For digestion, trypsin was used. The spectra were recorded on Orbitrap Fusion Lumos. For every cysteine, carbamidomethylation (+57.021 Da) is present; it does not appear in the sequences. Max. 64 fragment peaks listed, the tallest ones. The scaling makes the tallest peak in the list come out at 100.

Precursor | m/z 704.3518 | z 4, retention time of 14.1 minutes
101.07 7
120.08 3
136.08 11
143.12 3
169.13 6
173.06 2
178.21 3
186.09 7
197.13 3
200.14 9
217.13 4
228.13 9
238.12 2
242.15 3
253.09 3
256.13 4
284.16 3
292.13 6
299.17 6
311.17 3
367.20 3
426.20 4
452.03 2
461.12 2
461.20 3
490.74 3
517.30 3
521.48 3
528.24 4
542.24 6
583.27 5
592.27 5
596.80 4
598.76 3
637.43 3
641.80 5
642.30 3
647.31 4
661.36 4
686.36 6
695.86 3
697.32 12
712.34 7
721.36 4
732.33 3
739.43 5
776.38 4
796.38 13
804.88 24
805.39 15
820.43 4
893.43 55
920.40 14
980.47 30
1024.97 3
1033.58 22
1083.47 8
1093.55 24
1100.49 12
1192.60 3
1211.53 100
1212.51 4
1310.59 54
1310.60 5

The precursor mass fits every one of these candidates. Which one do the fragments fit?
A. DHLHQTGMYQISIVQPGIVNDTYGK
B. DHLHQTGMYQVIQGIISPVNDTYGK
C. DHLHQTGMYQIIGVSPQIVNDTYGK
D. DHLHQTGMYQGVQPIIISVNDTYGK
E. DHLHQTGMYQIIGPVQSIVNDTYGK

B

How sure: 99%
Peak labels: 367.20 [y3], 583.27 [y5], 697.32 [y6], 796.38 [y7], 893.43 [y8], 980.47 [y9], 490.74 [y9 2+], 1093.55 [y10], 253.09 [b2], 732.33 [b6], 920.40 [b8], 1083.47 [b9], 542.24 [b9 2+], 1211.53 [b10], 1310.59 [b11], 712.34 [b12 2+], 776.38 [b13 2+], 804.88 [b14 2+], 169.13 [int. PV-CO], 186.09 [int. QG], 197.13 [int. PV], 200.14 [int. QV-CO], 228.13 [int. QV], 242.15 [int. IQ], 284.16 [int. SPV], 292.13 [int. YQ], 299.17 [int. IQG], 311.17 [int. PVN], 426.20 [int. PVND], 101.07 [immonium Q], 136.08 [immonium Y]